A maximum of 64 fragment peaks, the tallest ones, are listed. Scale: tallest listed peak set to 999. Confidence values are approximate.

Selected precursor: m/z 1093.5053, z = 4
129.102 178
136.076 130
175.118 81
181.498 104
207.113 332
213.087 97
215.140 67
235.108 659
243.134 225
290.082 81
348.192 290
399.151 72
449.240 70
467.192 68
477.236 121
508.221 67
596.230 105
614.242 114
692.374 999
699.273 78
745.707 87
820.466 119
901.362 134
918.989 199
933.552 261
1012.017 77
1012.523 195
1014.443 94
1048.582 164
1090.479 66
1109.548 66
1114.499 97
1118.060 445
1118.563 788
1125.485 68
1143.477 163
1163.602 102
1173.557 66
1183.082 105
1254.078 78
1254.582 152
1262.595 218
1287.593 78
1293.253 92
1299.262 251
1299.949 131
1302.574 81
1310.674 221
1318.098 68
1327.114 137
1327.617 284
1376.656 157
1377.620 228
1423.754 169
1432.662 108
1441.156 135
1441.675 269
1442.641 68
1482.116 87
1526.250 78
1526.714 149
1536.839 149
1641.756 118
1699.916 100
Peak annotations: imm(Y) (136.076) | y1 (175.118) | a2 (207.113) | int PD (213.087) | int LE-CO (215.140) | b2 (235.108) | int LE (243.134) | int EC(cam) (290.082) | b3 (348.192) | int EPDG (399.151) | a4 (449.240) | b4 (477.236) | y6 (692.374) | int PDADHY (699.273) | y19³⁺ (745.707) | y7 (820.466) | y15²⁺ (918.989) | y8 (933.552) | y17²⁺ (1012.017) | y9 (1048.582) | b11 (1090.479) | y19-NH3²⁺ (1109.548) | y19²⁺ (1118.060) | y19²⁺ iso1 (1118.563) | y10 (1163.602) | y20-H2O²⁺ (1173.557) | y21-NH3²⁺ (1254.078) | y21-NH3²⁺ iso1 (1254.582) | y21²⁺ (1262.595) | y11 (1310.674) | y22-H2O²⁺ (1318.098) | y22²⁺ (1327.114) | y22²⁺ iso1 (1327.617) | y23²⁺ (1376.656) | y12 (1423.754) | y24-NH3²⁺ (1432.662) | y24²⁺ (1441.156) | y26²⁺ (1526.250) | y13 (1536.839) | y14 (1699.916)
Candidates, best first:
  AYLEPDGGGTETEGIEVEC(cam)EPDADHYLLFDDLKPGTVYR	0.99
Chemical formula: C192H284N46O69S; Calculated monoisotopic mass: 4369.9849 Da; Mass error: +1.6 ppm; Protein match: Uncharacterized protein (TGME49_234180, A0A125YRC7); Taxon: Toxoplasma gondii; Stretches of unproven order: A1-Y2, P5-E11, T12-E13, G14-I15, C19-E20, P21-D22, A23-D24, P34-Y38

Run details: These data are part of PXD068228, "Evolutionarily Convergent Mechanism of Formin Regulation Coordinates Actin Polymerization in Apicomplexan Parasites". The sample was obtained from Toxoplasma gondii ME49. Recorded for this sample: strain: ME49; extract: in-gel tryptic digest. Peptides were produced with trypsin as the protease. Instrument for these spectra: Orbitrap Eclipse.